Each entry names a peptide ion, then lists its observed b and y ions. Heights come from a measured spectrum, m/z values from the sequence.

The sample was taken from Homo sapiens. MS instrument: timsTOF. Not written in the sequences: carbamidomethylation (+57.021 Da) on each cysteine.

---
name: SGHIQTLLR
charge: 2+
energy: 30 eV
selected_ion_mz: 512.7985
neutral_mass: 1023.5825
ms2:
  282.120: 171  # b3
  288.203: 79  # y2
  395.204: 181  # b4
  401.287: 112  # y3
  502.335: 291  # y4
  523.262: 159  # b5
  624.310: 51  # b6
  630.393: 999  # y5
  737.394: 104  # b7
  743.477: 849  # y6
  850.478: 109  # b8
  880.536: 61  # y7
  937.558: 78  # y8

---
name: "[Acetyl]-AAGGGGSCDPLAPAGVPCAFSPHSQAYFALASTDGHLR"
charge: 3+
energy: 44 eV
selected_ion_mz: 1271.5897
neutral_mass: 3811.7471
ms2:
  660.241: 380  # b8
  775.268: 727  # b9
  785.390: 337  # y7
  856.427: 717  # y8
  872.320: 825  # b10
  969.511: 999  # y9
  1056.442: 608  # b12
  1168.547: 662  # y21^2
  1217.074: 749  # y22^2
  1295.119: 999  # y24^2
  1379.164: 956  # y26^2
  1380.621: 793  # b16

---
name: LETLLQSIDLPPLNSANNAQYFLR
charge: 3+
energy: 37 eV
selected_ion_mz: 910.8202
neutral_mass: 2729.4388
ms2:
  344.182: 674  # b3
  435.271: 544  # y3
  457.266: 723  # b4
  570.350: 463  # b5
  598.335: 528  # y4
  698.408: 747  # b6
  802.913: 804  # y14^2
  859.455: 625  # y15^2
  898.524: 487  # b8
  911.473: 999  # y7
  973.510: 227  # y17^2
  1013.551: 560  # b9
  1025.516: 634  # y8
  1096.553: 439  # y9
  1126.635: 609  # b10
  1183.585: 341  # y10
  1507.765: 317  # y13

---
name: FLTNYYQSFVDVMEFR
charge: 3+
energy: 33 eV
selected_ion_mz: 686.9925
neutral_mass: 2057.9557
ms2:
  261.160: 197  # b2
  322.187: 194  # y2
  451.230: 184  # y3
  476.250: 138  # b4
  582.270: 322  # y4
  639.314: 162  # b5
  681.339: 201  # y5
  796.366: 999  # y6
  802.377: 62  # b6
  895.434: 91  # y7
  1017.468: 59  # b8
  1042.503: 69  # y8
  1129.535: 81  # y9
  1164.536: 71  # b9
  1257.593: 84  # y10

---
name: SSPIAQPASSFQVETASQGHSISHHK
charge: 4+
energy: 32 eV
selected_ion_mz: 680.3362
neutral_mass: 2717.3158
ms2:
  272.124: 428  # b3
  284.172: 251  # y2
  385.208: 519  # b4
  456.245: 394  # b5
  584.304: 257  # b6
  594.797: 662  # y11^2
  621.347: 268  # y5
  645.321: 302  # y12^2
  708.379: 354  # y6
  709.842: 582  # y13^2
  752.394: 354  # b8
  759.376: 999  # y14^2
  823.406: 411  # y15^2
  845.438: 657  # y7
  902.459: 314  # y8
  926.458: 177  # b10
  983.972: 434  # y18^2
  1019.490: 828  # y19^2
  1068.017: 577  # y20^2
  1073.526: 519  # b11
  1117.550: 331  # y10
  1167.565: 377  # y22^2
  1201.585: 342  # b12

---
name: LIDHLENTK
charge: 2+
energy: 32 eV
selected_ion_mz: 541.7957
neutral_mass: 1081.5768
ms2:
  248.160: 385  # y2
  342.202: 215  # b3
  362.203: 347  # y3
  479.261: 267  # b4
  491.246: 232  # y4
  592.345: 510  # b5
  604.330: 270  # y5
  721.388: 274  # b6
  741.389: 246  # y6
  835.431: 198  # b7
  856.416: 999  # y7
  936.479: 278  # b8
  969.500: 232  # y8

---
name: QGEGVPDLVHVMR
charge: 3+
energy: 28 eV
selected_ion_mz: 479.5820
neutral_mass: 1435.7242
ms2:
  271.647: 382  # y4^2
  306.159: 348  # y2
  315.130: 448  # b3
  321.181: 417  # y5^2
  372.151: 255  # b4
  377.723: 482  # y6^2
  405.228: 317  # y3
  435.237: 699  # y7^2
  483.763: 999  # y8^2
  542.287: 455  # y4
  561.808: 424  # y10^2
  641.355: 513  # y5
  683.299: 224  # b7
  754.439: 158  # y6
  869.466: 293  # y7
  966.519: 410  # y8

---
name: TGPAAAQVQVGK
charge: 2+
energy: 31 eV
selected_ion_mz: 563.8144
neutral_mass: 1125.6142
ms2:
  204.134: 116  # y2
  256.129: 355  # b3
  303.203: 366  # y3
  327.166: 554  # b4
  398.203: 369  # b5
  431.261: 337  # y4
  469.241: 257  # b6
  530.330: 999  # y5
  597.299: 203  # b7
  658.388: 996  # y6
  696.367: 253  # b8
  729.425: 438  # y7
  800.462: 590  # y8
  824.426: 177  # b9
  871.500: 489  # y9
  923.495: 188  # b10
  968.552: 261  # y10
  980.516: 163  # b11
  1025.574: 282  # y11

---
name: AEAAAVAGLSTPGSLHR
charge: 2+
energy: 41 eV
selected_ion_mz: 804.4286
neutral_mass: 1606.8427
ms2:
  272.124: 503  # b3
  343.161: 344  # b4
  414.198: 554  # b5
  512.294: 280  # y4
  513.267: 948  # b6
  584.304: 356  # b7
  641.325: 471  # b8
  666.368: 999  # y6
  754.409: 522  # b9
  767.416: 235  # y7
  841.441: 706  # b10
  854.448: 541  # y8
  967.532: 197  # y9
  1024.553: 656  # y10
  1095.591: 484  # y11
  1096.563: 318  # b13
  1183.595: 267  # b14
  1194.659: 197  # y12
  1265.696: 337  # y13